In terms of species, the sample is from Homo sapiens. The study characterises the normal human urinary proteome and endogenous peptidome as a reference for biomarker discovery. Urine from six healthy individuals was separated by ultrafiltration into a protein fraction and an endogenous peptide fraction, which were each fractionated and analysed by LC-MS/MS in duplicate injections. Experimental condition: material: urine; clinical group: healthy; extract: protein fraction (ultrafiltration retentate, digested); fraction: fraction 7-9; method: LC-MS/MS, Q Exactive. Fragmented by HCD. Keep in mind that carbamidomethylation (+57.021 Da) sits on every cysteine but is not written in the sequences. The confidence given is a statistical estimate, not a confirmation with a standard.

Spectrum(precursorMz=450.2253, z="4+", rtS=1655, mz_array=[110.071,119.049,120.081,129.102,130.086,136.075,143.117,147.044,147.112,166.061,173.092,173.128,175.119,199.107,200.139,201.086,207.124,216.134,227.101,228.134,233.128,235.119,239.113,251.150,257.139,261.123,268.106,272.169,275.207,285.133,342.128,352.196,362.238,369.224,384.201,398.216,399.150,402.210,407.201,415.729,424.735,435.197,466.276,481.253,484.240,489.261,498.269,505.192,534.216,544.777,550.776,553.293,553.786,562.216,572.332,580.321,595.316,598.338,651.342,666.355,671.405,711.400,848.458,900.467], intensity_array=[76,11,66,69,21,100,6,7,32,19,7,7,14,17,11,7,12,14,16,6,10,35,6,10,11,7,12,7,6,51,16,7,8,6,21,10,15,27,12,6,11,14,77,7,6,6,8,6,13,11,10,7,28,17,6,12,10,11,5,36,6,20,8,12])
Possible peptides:
1. YPEDGLQFHTTFSKK [99%]
Modified residues: none
Molecular formula: C83H120N20O25
Share of listed intensity explained: 48%
Protein: Nidogen-1 (NID1, P14543)
Location: 196-210
Taxon: Homo sapiens
Interpreted peaks: 110.071 imm. H | 120.081 imm. F | 129.102 y1-H2O | 130.086 y1-NH3 | 136.075 imm. Y | 147.112 y1 | 233.128 a2 | 261.123 b2 | 275.207 y2 | 342.128 internal PED | 362.238 y3 | 399.150 internal PEDG | 415.729 y7-H2O^2+ | 424.735 y7^2+ | 489.261 y8-H2O^2+ | 498.269 y8^2+ | 505.192 b4 | 534.216 a5 | 553.293 y9-H2O^2+ | 553.786 y9-NH3^2+ | 562.216 b5 | 711.400 y6 | 848.458 y7